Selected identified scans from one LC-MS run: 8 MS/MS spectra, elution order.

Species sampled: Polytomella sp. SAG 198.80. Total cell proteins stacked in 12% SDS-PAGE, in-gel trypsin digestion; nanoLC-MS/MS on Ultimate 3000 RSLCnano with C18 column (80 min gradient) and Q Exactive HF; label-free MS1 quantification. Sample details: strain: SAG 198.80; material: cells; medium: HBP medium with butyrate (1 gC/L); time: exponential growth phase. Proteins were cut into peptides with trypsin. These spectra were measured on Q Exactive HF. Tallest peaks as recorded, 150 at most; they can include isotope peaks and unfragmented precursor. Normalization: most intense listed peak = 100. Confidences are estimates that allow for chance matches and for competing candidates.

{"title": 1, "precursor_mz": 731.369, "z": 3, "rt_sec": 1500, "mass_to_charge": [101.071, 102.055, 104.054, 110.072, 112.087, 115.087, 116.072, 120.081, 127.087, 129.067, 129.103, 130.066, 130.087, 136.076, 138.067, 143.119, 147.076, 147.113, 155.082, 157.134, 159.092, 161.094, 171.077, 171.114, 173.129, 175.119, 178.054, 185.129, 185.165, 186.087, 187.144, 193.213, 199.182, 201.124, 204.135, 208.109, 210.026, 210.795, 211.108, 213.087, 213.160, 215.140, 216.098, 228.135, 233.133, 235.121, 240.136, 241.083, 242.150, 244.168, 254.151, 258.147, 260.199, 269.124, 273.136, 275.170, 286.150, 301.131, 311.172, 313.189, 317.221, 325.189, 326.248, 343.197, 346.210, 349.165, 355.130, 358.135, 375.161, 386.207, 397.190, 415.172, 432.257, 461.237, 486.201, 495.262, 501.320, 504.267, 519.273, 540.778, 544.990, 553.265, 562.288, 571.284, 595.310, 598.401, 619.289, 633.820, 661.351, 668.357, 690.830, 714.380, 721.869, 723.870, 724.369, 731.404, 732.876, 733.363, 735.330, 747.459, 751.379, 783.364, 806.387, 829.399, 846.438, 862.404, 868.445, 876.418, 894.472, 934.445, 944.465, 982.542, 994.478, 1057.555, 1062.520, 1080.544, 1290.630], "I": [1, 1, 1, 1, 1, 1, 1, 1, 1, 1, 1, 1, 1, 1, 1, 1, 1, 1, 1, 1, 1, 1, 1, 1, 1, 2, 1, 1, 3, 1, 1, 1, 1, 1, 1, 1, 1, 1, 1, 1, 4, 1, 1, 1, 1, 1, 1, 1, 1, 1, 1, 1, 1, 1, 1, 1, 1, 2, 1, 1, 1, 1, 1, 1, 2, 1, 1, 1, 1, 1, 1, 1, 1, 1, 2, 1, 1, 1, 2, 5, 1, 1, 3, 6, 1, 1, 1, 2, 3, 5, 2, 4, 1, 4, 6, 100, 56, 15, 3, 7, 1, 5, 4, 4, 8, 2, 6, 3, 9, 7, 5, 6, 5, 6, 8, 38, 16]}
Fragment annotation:
Q immonium: 101.071
H immonium: 110.072
y1-H2O+: 129.103
y1-NH3+: 130.087
y1+: 147.113
W immonium: 159.092
a2+: 185.165
b2+: 213.160
y2-NH3+: 258.147
y5-NH3++: 273.136
y2+: 275.170
b3+: 326.248
y3+: 346.210
int. PHN: 349.165
int. NADG: 358.135
int. NAVT: 386.207
int. NWN: 415.172
y4+: 461.237
int. PHNAV: 519.273
y10++: 540.778
y5+: 562.288
y6+: 661.351
y13++: 690.830
y7-H2O+: 714.380
y15++: 783.364
y8-NH3+: 829.399
y8+: 846.438
y16++: 876.418
y10-H2O+: 1062.520
y10+: 1080.544
Sequences that fit:
1. VLLNWNADGQPHNAVTDAQK as its M+1 isotope	very likely

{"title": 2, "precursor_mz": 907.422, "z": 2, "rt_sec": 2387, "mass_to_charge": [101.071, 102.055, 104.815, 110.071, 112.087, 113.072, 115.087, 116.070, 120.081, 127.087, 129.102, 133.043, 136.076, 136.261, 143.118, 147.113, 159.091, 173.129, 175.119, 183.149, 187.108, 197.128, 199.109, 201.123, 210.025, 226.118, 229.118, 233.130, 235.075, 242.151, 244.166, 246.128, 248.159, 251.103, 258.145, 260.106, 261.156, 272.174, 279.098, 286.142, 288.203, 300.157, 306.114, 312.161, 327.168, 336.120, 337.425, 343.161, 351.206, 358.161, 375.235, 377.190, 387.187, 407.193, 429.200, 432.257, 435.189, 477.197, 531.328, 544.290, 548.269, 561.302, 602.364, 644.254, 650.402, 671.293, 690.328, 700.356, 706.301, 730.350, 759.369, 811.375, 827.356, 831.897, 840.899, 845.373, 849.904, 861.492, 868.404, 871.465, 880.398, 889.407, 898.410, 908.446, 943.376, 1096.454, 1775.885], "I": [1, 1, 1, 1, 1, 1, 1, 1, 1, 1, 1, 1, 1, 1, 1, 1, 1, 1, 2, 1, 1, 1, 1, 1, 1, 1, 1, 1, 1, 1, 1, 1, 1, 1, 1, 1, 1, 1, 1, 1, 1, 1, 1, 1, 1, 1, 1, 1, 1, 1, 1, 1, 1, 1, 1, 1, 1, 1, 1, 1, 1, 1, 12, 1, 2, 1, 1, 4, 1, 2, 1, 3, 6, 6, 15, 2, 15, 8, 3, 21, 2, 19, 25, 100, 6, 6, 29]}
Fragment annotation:
R-NH3 immonium: 112.087
Y immonium: 136.076
int. SL-CO: 173.129
y1+: 175.119
int. VS: 187.108
int. SL: 201.123
a2+: 251.103
b2+: 279.098
y2+: 288.203
b3+: 336.120
int. DAGV: 343.161
y3+: 375.235
a4+: 407.193
b4+: 435.189
y5+: 531.328
b5+: 548.269
y6+: 602.364
y13++: 690.328
y7-NH3+: 700.356
y15-H2O++: 759.369
y16-H2O++: 840.899
y16++: 849.904
y9+: 871.465
precursor-H2O++: 898.410
b8+: 943.376
Sequences that fit:
1. DYGVLIEDGPDAGVSLR and a potassium ion in place of a proton (+37.956 Da), position not fixed by the fragments	very likely

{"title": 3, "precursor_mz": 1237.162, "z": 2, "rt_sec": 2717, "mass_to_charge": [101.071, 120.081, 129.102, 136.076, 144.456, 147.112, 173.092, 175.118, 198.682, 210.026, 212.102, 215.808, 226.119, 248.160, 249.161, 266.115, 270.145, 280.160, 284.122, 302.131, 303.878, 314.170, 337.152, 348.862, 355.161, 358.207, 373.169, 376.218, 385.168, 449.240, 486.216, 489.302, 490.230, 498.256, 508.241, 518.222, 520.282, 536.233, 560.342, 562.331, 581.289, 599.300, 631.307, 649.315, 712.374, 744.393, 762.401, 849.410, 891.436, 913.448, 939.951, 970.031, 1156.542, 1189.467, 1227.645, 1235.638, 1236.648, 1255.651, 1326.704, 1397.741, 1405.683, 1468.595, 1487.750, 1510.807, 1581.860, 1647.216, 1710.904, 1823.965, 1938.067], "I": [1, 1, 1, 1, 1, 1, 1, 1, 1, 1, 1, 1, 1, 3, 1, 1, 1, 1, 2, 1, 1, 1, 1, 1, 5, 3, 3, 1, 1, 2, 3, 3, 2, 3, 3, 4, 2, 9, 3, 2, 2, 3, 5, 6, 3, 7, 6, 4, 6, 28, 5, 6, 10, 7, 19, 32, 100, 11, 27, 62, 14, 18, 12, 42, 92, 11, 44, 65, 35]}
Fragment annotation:
Q immonium: 101.071
y1-H2O+: 129.102
Y immonium: 136.076
y1+: 147.112
a2+: 173.092
y2+: 248.160
y2+ 13C: 249.161
b3-H2O+: 284.122
b3+: 302.131
int. LEA: 314.170
b4-H2O+: 355.161
y3-H2O+: 358.207
b4+: 373.169
y3+: 376.218
int. TAYL: 449.240
y4+: 489.302
a5+: 508.241
b5-H2O+: 518.222
b5+: 536.233
y5+: 560.342
b6-H2O+: 631.307
b6+: 649.315
b14++: 744.393
b7+: 762.401
b8+: 891.436
precursor-H2O++: 1227.645
precursor++: 1236.648
y11+: 1255.651
y12+: 1326.704
y13+: 1397.741
y14+: 1510.807
y15+: 1581.860
y16+: 1710.904
y17+: 1823.965
Sequences that fit:
1. EATAYLLEALAANRPEQAALQTK as its M+1 isotope	near certain

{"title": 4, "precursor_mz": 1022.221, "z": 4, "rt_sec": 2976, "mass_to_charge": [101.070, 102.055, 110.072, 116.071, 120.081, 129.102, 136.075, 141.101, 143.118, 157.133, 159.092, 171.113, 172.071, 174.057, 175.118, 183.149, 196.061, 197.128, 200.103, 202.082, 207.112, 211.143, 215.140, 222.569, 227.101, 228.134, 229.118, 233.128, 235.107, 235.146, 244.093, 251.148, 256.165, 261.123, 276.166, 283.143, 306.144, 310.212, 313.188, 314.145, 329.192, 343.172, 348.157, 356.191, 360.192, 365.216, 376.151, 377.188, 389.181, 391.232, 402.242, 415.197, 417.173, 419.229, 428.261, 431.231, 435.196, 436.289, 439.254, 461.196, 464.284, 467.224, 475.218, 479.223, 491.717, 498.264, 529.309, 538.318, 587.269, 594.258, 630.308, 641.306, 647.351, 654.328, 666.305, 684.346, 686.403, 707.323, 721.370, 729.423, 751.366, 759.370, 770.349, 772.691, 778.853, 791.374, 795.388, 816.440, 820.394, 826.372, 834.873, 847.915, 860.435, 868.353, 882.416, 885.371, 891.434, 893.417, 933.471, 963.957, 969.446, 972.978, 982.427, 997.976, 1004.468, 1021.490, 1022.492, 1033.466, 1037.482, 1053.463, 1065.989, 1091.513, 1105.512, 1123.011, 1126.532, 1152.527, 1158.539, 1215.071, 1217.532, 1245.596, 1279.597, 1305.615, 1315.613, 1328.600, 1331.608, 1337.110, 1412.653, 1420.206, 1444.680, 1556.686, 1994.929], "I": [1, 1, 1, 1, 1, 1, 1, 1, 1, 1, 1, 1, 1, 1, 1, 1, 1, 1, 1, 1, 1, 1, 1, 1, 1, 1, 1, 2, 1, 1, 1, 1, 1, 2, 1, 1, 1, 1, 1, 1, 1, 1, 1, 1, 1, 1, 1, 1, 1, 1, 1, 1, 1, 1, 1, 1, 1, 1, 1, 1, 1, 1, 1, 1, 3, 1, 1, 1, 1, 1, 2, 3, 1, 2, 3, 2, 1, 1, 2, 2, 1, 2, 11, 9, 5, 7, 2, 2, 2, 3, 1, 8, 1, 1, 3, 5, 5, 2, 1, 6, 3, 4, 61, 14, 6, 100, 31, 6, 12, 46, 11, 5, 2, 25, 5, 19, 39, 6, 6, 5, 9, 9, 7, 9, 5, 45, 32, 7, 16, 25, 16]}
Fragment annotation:
E immonium: 102.055
H immonium: 110.072
F immonium: 120.081
Y immonium: 136.075
int. VA-CO: 143.118
int. VA: 171.113
int. GN: 172.071
y1+: 175.118
int. FS-CO: 207.112
int. EP: 227.101
int. NL: 228.134
int. PY-CO: 233.128
int. FS: 235.107
int. LH: 251.148
int. PY: 261.123
y2+: 276.166
b3+: 343.172
int. GNAL: 356.191
int. PYV: 360.192
int. DPY: 376.151
b7-H2O++: 377.188
int. PYVA: 431.231
int. DPYV: 475.218
y8++: 491.717
y5+: 641.306
b12++: 666.305
b6+: 684.346
y6+: 770.349
b21+++: 772.691
b14++: 791.374
b15++: 847.915
y7-NH3+: 868.353
b16-H2O++: 882.416
y7+: 885.371
b16++: 891.434
b17-H2O++: 963.957
b17++: 972.978
y8+: 982.427
b18++: 1037.482
y9+: 1053.463
b19++: 1065.989
y29+++: 1105.512
b20++: 1123.011
y10+: 1152.527
b21++: 1158.539
b22++: 1215.071
b23++: 1279.597
y11+: 1315.613
b24-NH3++: 1328.600
b12+: 1331.608
b24++: 1337.110
y12+: 1412.653
b13+: 1444.680
Sequences that fit:
1. RGEPPFSM[+15.9949]DANLLHISYEGNALEDPYVAPDESMFTR as its M+1 isotope	near certain

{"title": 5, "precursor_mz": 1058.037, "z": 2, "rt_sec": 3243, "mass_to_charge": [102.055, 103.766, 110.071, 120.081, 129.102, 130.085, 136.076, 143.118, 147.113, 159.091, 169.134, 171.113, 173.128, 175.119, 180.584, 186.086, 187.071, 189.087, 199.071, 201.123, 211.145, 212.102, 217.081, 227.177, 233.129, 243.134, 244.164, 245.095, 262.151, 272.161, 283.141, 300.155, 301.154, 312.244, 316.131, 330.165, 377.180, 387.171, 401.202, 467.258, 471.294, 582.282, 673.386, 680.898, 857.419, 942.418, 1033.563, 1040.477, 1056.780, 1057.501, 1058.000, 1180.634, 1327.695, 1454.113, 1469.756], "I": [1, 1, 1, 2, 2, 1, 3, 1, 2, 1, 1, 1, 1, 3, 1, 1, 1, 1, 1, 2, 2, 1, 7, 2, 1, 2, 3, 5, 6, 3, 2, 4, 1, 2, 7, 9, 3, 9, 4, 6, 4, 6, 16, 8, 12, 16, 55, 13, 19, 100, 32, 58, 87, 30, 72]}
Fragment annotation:
E immonium: 102.055
F immonium: 120.081
y1-H2O+: 129.102
y1-NH3+: 130.085
y1+: 147.113
int. GQ: 186.086
a2+: 189.087
b2-H2O+: 199.071
b2+: 217.081
int. EI: 243.134
int. PM[+15.9949]: 245.095
int. APM[+15.9949]: 316.131
b3+: 330.165
int. APM[+15.9949]A: 387.171
b4+: 401.202
y6+: 673.386
y10+: 1033.563
y11+: 1180.634
y12+: 1327.695
Sequences that fit:
1. SEIAPM[+15.9949]AAFFGGFVGQEIVK as its M+1 isotope	very likely

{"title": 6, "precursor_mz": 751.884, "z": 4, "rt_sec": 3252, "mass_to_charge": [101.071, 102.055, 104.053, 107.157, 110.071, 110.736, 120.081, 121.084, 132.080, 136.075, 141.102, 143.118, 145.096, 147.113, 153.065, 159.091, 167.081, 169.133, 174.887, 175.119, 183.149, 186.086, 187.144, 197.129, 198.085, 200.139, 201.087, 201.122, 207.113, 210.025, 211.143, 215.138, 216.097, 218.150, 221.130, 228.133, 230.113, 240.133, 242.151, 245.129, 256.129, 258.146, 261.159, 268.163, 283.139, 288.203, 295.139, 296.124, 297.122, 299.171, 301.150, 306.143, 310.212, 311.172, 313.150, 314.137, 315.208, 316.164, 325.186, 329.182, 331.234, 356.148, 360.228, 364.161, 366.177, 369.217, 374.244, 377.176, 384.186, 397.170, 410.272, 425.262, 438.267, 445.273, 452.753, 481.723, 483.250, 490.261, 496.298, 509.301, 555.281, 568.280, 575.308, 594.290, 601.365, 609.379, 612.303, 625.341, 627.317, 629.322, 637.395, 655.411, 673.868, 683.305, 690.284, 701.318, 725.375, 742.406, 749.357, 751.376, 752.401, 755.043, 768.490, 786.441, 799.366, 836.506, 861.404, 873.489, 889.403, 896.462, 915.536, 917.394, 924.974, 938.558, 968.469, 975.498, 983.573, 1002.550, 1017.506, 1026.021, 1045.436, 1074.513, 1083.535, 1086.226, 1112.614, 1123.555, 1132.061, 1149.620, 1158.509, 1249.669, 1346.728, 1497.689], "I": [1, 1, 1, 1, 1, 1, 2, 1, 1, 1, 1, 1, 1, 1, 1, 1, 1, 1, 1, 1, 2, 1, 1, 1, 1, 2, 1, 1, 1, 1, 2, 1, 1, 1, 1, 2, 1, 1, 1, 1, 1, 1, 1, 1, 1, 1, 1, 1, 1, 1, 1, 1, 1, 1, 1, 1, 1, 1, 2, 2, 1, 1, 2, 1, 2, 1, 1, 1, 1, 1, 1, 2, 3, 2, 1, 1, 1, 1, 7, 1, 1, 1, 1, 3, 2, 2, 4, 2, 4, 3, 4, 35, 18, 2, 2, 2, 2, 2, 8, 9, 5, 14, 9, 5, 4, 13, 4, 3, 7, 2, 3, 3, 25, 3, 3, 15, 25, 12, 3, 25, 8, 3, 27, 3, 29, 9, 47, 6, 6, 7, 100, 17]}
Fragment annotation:
a2+: 101.071
E immonium: 102.055
H immonium: 110.071
F immonium: 120.081
F immonium 13C: 121.084
W immonium: 159.091
y1+: 175.119
int. IP-CO: 183.149
int. TL-CO: 187.144
int. TL-H2O: 197.129
int. LN-CO: 200.139
int. IP: 211.143
int. TL: 215.138
int. LN: 228.133
int. GAT: 230.113
b4-H2O+: 283.139
y2+: 288.203
b4+: 301.150
int. TLN-H2O: 311.172
int. NIP: 325.186
int. TLN: 329.182
int. PHE: 364.161
b5-H2O+: 384.186
y3+: 425.262
int. LNIP: 438.267
y4+: 496.298
y5+: 609.379
y11++: 625.341
b7+: 629.322
y12++: 673.868
b8-NH3+: 725.375
b8+: 742.406
y20+++: 755.043
y8+: 836.506
y15++: 896.462
y16++: 924.974
y17++: 975.498
y9+: 983.573
y18-NH3++: 1017.506
y18++: 1026.021
y19++: 1083.535
y10+: 1112.614
y20-NH3++: 1123.555
y20++: 1132.061
y11+: 1249.669
y12+: 1346.728
Sequences that fit:
1. AGATTLNIPDTTGW[+31.9898]NLPHEFGGLIAHLR	very likely

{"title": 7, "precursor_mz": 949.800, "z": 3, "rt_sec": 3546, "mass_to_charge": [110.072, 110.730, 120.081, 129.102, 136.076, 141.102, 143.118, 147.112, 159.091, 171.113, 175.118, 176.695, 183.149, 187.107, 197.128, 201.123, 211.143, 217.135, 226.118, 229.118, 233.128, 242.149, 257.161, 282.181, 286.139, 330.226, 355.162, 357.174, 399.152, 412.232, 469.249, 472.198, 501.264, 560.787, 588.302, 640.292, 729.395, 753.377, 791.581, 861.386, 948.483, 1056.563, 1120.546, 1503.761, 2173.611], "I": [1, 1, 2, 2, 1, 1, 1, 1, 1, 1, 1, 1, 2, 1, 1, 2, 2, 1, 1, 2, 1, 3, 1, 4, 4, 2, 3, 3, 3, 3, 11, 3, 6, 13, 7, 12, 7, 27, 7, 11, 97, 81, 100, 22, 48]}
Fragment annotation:
H immonium: 110.072
F immonium: 120.081
y1-H2O+: 129.102
int. GL-CO: 143.118
y1+: 147.112
int. GL: 171.113
int. IP-CO: 183.149
int. SI: 201.123
int. IP: 211.143
int. LD: 229.118
b3+: 242.149
y2-H2O+: 257.161
int. PAI: 282.181
int. GLD: 286.139
b4+: 357.174
int. DDPA: 399.152
y3+: 412.232
y4+: 469.249
b5+: 472.198
y9++: 560.787
b7+: 640.292
y6+: 729.395
b8+: 753.377
y9-CH4SO+: 1056.563
y9+: 1120.546
Sequences that fit:
1. AGLDDPAIVC[+57.0215]GIGSIDGIPFM[+15.9949]FIGHQK as its M+3 isotope	very likely

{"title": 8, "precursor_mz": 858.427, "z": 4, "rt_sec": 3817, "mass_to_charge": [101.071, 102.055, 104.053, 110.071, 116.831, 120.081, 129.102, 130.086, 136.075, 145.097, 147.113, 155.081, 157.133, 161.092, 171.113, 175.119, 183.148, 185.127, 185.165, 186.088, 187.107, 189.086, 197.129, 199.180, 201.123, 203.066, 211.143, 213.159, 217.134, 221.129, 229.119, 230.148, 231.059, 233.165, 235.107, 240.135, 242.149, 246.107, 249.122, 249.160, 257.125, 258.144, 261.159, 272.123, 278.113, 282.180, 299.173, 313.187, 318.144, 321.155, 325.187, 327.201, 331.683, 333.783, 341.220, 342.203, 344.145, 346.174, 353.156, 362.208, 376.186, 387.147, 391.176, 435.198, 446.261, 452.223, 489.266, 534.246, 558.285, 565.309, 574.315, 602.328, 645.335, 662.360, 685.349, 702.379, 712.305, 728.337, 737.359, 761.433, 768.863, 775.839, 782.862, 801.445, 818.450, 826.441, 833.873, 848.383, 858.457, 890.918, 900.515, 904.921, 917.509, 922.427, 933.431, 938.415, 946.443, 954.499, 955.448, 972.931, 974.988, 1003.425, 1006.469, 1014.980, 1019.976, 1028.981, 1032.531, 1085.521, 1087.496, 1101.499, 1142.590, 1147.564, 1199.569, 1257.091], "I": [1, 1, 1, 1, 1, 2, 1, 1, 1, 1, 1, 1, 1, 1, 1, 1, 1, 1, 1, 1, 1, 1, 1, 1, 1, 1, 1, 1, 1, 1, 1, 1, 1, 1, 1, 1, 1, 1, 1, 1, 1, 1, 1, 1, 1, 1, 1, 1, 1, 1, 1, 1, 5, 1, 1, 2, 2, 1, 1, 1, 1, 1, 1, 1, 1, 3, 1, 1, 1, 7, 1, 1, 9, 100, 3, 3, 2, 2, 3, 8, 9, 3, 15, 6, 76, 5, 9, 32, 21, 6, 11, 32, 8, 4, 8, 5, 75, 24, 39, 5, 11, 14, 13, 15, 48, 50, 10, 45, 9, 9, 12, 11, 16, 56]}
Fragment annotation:
Q immonium: 101.071
E immonium: 102.055
M immonium: 104.053
H immonium: 110.071
F immonium: 120.081
Y immonium: 136.075
y1+: 175.119
int. PL-CO: 183.148
int. VP: 197.129
a2+: 199.180
int. LS: 201.123
int. DD-CO: 203.066
int. PL: 211.143
int. TF-CO: 221.129
int. LD: 229.119
int. DD: 231.059
int. FL-CO: 233.165
int. TF: 249.122
int. FL: 261.159
int. DVG: 272.123
int. NY: 278.113
y2-NH3+: 321.155
int. PLN: 325.187
y5++: 331.683
b3+: 342.203
int. LDD: 344.145
int. SHQ: 353.156
int. LTF: 362.208
int. LDF: 376.186
int. DDVG: 387.147
y3-NH3+: 435.198
y3+: 452.223
b4+: 489.266
y4+: 565.309
y5-NH3+: 645.335
y5+: 662.360
y6+: 761.433
b13++: 782.862
y7+: 818.450
b7+: 826.441
b14++: 848.383
b15++: 904.921
y8+: 917.509
b16-H2O++: 946.443
b8+: 954.499
b16++: 955.448
b17-H2O++: 1019.976
b17++: 1028.981
y9+: 1032.531
b18++: 1085.521
y10+: 1147.564
b20++: 1199.569
b21++: 1257.091
Sequences that fit:
1. ILDFLSHQPESC[+57.0215]HMLTFILDDVGVPLNYR as its M+1 isotope	near certain